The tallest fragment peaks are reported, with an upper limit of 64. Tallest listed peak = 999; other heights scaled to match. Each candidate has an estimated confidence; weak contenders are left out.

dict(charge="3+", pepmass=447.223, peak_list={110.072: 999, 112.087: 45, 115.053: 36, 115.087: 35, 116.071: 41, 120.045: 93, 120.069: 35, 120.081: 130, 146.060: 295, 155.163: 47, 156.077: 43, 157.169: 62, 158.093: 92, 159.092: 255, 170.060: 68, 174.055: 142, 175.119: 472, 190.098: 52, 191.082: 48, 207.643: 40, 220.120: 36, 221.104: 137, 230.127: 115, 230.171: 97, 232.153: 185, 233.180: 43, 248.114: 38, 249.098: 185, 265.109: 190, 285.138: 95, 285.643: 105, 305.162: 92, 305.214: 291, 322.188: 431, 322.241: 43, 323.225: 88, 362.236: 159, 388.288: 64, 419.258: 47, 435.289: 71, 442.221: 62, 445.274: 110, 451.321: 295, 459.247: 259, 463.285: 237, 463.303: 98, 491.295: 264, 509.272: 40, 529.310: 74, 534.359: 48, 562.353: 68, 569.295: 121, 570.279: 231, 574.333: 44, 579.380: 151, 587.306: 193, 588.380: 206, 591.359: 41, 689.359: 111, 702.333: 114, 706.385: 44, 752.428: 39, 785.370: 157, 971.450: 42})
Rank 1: (tmtpro)-WM(ox)DQHFR
Posterior probability: 95%
Also possible: none found
PTMs: a TMTpro tag on the N-terminus and oxidation on M2; Elemental formula: C54[13C]7H87N15[15N]2O15S; Explained intensity: 56%; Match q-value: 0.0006; Source protein: Glucose-6-phosphate isomerase (GPI, P06744); Protein's organism: Homo sapiens; Precursor neutral mass: 1338.647 Da; Termini: one end was not made by the enzyme
Fragment matches:
immonium H	110.072
immonium R-NH3	112.087
immonium F	120.081
y1-NH3	158.093
immonium W	159.092
y1	175.119
y3^2	230.127
internal-HF	285.138
y4-NH3^2	285.643
y2-NH3	305.162
tag ion	305.214
y2	322.188
y3-NH3	442.221
y3	459.247
a1	463.303
b1	491.295
y4-H2O	569.295
y4-NH3	570.279
b2-CH4SO	574.333
y4	587.306
b3-CH4SO	689.359
y5	702.333
y6-CH4SO	785.370

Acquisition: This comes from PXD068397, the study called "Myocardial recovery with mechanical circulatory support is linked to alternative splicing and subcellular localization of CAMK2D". Material from Homo sapiens was analysed. The digest was prepared with trypsin. Tandem mass spectra were obtained on Q Exactive HF-X. The peak lists were processed by MaxQuant, which moves fragments of known charge to their 1+ m/z.